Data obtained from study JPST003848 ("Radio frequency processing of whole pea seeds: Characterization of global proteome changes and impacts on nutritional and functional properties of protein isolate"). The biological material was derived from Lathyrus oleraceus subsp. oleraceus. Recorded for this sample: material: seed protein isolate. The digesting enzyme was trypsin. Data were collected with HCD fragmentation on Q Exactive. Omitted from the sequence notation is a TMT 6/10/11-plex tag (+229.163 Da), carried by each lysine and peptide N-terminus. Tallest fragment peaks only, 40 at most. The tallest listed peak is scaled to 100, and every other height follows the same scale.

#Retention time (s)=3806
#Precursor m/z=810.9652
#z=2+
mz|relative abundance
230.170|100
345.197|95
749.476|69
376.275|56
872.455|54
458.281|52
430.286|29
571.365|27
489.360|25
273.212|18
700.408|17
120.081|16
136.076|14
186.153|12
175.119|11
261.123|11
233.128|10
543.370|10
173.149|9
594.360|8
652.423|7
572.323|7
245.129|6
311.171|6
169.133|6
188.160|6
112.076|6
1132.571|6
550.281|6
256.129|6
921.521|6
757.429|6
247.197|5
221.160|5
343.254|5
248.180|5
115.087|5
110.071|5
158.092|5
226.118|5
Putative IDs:
1. DLLEGDPYLK - 70%
2. DILEGDPYLK - 30%
Observed mass: 1619.916 Da
Identified fragments (best match):
  136.076 Y immonium
  230.170 intact tag
  233.128 internal PY-28
  261.123 internal PY
  345.197 b1
  376.275 y1
  430.286 a2
  458.281 b2
  489.360 y2
  543.370 a3
  571.365 b3
  652.423 y3
  700.408 b4
  749.476 y4
  757.429 b5
  872.455 b6
  921.521 y6
  1132.571 b8